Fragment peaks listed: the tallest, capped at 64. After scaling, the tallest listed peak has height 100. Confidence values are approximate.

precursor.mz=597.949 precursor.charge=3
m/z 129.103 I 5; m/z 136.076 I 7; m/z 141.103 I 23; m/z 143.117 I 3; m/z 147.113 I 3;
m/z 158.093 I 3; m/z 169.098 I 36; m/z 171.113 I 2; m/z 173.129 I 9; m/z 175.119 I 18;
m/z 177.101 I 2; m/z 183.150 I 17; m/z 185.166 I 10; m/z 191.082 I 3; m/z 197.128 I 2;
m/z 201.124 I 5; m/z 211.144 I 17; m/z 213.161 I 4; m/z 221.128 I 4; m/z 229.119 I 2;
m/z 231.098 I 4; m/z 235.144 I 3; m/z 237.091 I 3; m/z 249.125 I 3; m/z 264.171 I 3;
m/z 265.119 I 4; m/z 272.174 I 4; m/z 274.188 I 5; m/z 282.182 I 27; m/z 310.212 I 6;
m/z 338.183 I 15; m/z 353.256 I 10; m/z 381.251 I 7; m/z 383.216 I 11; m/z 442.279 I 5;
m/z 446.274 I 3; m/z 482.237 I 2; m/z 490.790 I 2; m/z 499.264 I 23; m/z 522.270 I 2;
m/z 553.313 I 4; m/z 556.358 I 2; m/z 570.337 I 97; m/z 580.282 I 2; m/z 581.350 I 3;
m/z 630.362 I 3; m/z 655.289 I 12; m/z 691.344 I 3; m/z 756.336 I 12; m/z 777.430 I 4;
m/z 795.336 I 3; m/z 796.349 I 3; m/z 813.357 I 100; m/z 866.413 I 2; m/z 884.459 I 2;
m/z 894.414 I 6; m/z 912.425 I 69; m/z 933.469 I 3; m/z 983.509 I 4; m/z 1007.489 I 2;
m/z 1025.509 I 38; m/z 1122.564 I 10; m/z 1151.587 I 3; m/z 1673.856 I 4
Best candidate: AALTEVAGSDFGM[Oxidation]HDVR
Estimated probability: 60%
Measured neutral mass: 1790.825 Da
Assignments:
| m/z | ion |
|---|---|
| 158.093 | y1-NH3 |
| 175.119 | y1 |
| 274.188 | y2 |
| 655.289 | y5-H2O |

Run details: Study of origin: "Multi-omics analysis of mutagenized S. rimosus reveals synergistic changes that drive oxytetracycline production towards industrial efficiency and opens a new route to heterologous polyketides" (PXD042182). Source species: Streptomyces rimosus subsp. rimosus. Sample conditions: material: cells. Digest: trypsin. The instrument in this experiment was Q Exactive HF. The peak lists were processed by MaxQuant, which moves fragments of known charge to their 1+ m/z.